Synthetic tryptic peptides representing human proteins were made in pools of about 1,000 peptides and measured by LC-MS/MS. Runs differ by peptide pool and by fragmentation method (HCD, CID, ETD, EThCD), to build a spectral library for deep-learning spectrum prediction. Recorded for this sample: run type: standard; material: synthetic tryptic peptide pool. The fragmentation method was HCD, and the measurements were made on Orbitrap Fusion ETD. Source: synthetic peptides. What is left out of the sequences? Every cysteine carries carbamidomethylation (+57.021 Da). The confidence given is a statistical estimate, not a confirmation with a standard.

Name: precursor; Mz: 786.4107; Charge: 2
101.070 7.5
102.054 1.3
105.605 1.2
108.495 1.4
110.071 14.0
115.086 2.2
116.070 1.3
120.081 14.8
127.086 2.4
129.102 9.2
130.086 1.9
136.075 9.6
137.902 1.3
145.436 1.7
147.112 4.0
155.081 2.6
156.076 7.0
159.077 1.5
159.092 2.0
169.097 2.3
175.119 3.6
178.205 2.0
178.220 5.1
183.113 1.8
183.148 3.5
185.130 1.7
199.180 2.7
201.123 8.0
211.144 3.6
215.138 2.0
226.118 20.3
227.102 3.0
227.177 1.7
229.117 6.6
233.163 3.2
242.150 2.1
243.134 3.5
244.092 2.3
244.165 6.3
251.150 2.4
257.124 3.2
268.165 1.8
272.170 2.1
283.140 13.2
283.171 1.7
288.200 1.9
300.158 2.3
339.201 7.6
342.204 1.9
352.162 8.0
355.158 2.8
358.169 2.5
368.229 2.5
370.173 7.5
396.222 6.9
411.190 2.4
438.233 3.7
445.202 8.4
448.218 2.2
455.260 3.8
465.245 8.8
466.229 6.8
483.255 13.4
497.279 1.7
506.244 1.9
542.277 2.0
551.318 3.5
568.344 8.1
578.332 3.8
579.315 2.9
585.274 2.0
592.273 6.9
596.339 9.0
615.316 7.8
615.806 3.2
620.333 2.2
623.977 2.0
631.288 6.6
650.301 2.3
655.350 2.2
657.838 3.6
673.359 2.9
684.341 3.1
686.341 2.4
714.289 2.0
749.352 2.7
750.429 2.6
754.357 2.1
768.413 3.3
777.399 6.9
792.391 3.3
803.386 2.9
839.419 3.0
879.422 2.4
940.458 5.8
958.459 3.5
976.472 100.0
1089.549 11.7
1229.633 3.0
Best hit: LSGPQIPSSLFSTTH
Reliability: secure, 99%
PTMs: none
Calculated monoisotopic mass: 1570.7991 Da
Matched intensity: 64%
Cleavage: one end was not made by the enzyme
Assigned peaks: 976.472 y9+, 226.118 int(PQ), 120.081 F immonium, 110.071 H immonium, 483.255 b5+, 283.140 int(GPQ), 1089.549 y10+, 596.339 b6+, 465.245 b5-H2O+, 445.202 y4+, 568.344 a6+, 201.123 b2+, 339.201 int(PQI), 370.173 int(SGPQ), 101.070 Q immonium, 156.076 y1+, 396.222 int(GPQI), 777.399 prec-H2O++, 592.273 y5+, 466.229 b5-NH3+, 455.260 a5+, 578.332 b6-H2O+, 657.838 y12++, 211.144 int(IP), 958.459 y9-H2O+, 183.148 int(IP-CO), 792.391 y7+, 257.124 y2+, 579.315 b6-NH3+, 155.081 int(GP), 358.169 y3+, 879.422 y8+, 127.086 int(GP-CO), 686.341 y13++, 242.150 int(QI), 183.113 b2-H2O+